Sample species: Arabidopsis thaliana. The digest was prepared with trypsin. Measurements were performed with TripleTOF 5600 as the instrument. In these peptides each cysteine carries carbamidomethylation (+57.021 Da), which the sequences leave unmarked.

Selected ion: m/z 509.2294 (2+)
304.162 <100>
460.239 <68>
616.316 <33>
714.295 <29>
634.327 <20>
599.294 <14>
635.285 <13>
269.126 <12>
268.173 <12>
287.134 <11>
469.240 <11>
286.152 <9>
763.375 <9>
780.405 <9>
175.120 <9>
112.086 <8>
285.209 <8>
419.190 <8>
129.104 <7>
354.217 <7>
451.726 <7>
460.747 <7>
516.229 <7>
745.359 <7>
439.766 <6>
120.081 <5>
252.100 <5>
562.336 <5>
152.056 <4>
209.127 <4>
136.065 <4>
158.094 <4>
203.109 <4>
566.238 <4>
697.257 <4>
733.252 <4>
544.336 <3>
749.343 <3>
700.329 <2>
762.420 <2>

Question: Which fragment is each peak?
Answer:
- y1, 175.120
- y2, 304.162
- y3, 419.190
- y5, 733.252
- b5, 714.295
- y1-NH3, 158.094
- y2-H2O, 286.152
- y2-NH3, 287.134
- y5-H3PO4, 635.285
- b2-NH3, 268.173
- b5-H3PO4, 616.316
- b5-NH3, 697.257
- b6-H3PO4, 745.359
- parent-H3PO4 2+, 460.239
- imm(R-NH3), 112.086
- imm(F), 120.081

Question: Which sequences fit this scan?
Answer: KRS[+79.9663]FDER
Match probability: 99%

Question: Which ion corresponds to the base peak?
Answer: At m/z 304.162 the ion is y2, which denotes the last 2 residues (ER), charge 1+.

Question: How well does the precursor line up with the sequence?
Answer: theoretical_mz=509.2293; error=+0.2 ppm.

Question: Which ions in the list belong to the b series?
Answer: b5.